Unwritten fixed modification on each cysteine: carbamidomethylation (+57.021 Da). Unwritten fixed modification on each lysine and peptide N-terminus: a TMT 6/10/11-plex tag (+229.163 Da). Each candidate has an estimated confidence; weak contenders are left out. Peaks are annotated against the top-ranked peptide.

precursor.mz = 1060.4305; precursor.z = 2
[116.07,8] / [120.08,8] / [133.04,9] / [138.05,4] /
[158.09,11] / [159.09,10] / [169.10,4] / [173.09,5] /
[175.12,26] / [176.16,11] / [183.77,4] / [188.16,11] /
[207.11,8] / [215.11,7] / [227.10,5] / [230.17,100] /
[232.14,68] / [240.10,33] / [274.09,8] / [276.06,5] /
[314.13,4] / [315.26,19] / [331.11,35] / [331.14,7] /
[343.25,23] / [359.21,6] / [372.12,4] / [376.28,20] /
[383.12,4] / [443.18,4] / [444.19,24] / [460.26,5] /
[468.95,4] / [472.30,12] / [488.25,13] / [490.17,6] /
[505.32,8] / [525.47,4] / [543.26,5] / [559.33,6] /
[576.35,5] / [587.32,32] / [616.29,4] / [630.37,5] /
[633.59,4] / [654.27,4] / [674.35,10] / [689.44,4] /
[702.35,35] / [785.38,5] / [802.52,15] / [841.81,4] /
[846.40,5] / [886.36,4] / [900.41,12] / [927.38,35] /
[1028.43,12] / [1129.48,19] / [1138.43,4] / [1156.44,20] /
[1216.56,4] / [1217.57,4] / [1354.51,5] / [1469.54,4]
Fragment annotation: 175.12 (y1), 232.14 (y2), 654.27 (y5), 927.38 (y7), 1156.44 (y10), 343.25 (b1), 472.30 (b2), 587.32 (b3), 702.35 (b4), 158.09 (y1-NH3), 215.11 (y2-NH3), 490.17 (y4-NH3), 1138.43 (y10-H2O), 1354.51 (y12-CH4SO), 1469.54 (y13-CH4SO), 900.41 (b6-CH4SO), 1129.48 (b9-CH4SO), 315.26 (a1), 559.33 (a3), 674.35 (a4), 1028.43 (p-CH4SO 2+), 276.06 (internal CD), 120.08 (Imm-F), 133.04 (Imm-C(cam)), 159.09 (Imm-W), 230.17 (intact tag)
Plausible peptides: {"IEDDM[Oxidation]DGGDWSFCDGR": "99%"}
Mods: oxidation on M5
Elemental formula: C84[13C]4H127N22[15N]O34S2
Monoisotopic mass: 2118.8462 Da
Precursor error: +0.1 ppm
Matched intensity: 62%
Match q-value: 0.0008
Protein's organism: Homo sapiens
Neutral mass: 2118.846 Da
Order taken from the database: M5-D6, G7-D9, W10-S11, F12-D14

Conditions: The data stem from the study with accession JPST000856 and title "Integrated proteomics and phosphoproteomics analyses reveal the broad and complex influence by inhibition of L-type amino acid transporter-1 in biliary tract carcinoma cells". organism=Homo sapiens. Recorded for this sample: strain: KKU-213; material: biliary tract cancer cells; extract: whole proteome. Peptides were produced with trypsin as the protease. The instrument was Q Exactive.